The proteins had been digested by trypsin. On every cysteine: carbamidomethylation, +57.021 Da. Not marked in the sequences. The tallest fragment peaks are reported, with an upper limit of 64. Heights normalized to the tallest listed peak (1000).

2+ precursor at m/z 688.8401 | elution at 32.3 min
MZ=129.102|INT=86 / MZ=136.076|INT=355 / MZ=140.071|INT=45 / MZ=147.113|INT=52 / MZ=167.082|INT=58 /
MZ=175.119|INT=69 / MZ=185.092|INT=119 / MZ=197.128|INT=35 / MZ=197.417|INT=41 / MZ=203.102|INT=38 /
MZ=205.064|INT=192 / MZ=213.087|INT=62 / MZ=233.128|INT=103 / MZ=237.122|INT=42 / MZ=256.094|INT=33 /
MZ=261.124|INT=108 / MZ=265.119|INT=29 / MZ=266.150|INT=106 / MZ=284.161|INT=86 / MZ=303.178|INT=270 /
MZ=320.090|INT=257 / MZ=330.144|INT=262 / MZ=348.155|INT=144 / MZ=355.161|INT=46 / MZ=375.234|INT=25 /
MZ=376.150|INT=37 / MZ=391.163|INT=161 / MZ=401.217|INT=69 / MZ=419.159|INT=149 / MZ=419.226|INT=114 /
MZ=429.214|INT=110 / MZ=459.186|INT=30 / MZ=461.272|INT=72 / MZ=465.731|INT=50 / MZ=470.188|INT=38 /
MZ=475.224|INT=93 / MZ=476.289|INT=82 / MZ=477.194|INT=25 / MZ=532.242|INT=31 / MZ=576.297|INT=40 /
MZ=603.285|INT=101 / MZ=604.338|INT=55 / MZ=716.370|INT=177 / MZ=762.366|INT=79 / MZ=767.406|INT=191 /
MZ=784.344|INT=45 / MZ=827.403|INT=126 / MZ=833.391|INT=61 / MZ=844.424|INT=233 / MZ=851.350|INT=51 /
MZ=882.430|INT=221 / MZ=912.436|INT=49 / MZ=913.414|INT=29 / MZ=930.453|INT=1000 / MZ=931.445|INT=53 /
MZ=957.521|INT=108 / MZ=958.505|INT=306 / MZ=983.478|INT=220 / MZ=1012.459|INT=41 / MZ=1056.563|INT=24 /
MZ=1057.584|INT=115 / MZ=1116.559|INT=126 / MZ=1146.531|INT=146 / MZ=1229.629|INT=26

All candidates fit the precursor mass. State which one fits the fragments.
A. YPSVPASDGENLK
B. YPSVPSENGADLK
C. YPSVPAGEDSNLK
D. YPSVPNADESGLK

The answer is YPSVPAGEDSNLK, option C.

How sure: 99%
Peaks accounted for: {"y1-H2O": 129.102, "Imm-Y": 136.076, "y1": 147.113, "a2": 233.128, "b2": 261.124, "PSV-H2O internal": 266.150, "PSV internal": 284.161, "b3-H2O": 330.144, "b3": 348.155, "PAGE internal": 355.161, "b4-H2O": 429.214, "y4": 461.272, "y9++": 465.731, "PAGED internal": 470.188, "y5": 576.297, "y7": 762.366, "y8": 833.391, "y9-H2O": 912.436, "y9-NH3": 913.414, "y9": 930.453, "y11": 1116.559}
Apparently also in the isolation window: M(+15.99)GDVIQLQGDQR [z=2] - y1 175.119, b2 205.064, y2 303.178, b3 320.090, b4 419.159, y4 475.224, b5 532.242, y5 603.285, y6 716.370, y7 844.424